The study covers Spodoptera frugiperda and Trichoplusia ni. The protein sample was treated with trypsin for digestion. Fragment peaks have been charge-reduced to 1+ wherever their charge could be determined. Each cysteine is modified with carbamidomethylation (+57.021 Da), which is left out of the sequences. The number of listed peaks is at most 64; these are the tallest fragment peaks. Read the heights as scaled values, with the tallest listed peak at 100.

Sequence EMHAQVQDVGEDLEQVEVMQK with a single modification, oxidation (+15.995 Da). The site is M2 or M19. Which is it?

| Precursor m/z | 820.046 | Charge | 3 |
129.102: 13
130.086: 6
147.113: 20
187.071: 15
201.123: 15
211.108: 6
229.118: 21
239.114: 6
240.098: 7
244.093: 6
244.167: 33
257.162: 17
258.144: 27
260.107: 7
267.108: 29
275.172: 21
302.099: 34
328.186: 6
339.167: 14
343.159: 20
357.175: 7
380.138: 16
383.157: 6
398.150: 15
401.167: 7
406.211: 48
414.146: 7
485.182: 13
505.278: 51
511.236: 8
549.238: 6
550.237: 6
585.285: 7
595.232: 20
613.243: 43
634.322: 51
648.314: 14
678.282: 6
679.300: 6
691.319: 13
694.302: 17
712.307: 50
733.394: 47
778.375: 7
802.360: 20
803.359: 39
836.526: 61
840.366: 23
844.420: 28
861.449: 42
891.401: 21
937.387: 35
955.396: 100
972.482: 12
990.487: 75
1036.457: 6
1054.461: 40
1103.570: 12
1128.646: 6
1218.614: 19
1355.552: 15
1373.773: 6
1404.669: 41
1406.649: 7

M2 fits y5+ at 634.322, b8+ at 955.396 and y8+ at 990.487; the alternative, M19, fails to. Result: site M2, EM(+15.99)HAQVQDVGEDLEQVEVMQK.

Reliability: high, 99%
Identified fragments:
* 147.113 = y1+
* 275.172 = y2+
* 406.211 = y3+
* 505.278 = y4+
* 634.322 = y5+
* 733.394 = y6+
* 861.449 = y7+
* 990.487 = y8+
* 1103.570 = y9+
* 1218.614 = y10+
* 1404.669 = y12+
* 414.146 = b3+
* 485.182 = b4+
* 613.243 = b5+
* 712.307 = b6+
* 840.366 = b7+
* 955.396 = b8+
* 1054.461 = b9+
* 1355.552 = b12+
* 678.282 = b12++
* 129.102 = y1-H2O+
* 130.086 = y1-NH3+
* 257.162 = y2-H2O+
* 258.144 = y2-NH3+
* 844.420 = y7-NH3+
* 972.482 = y8-H2O+
* 549.238 = b5-CH4SO+
* 595.232 = b5-H2O+
* 648.314 = b6-CH4SO+
* 694.302 = b6-H2O+
* 891.401 = b8-CH4SO+
* 937.387 = b8-H2O+
* 1036.457 = b9-H2O+
* 187.071 = GE internal
* 201.123 = DL-CO internal
* 229.118 = DL internal
* 244.093 = QD internal
* 260.107 = MQ internal
* 302.099 = GED internal
* 328.186 = VEV internal
* 339.167 = EQV-H2O internal
* 343.159 = VQD internal
* 357.175 = EQV internal
* 401.167 = DVGE internal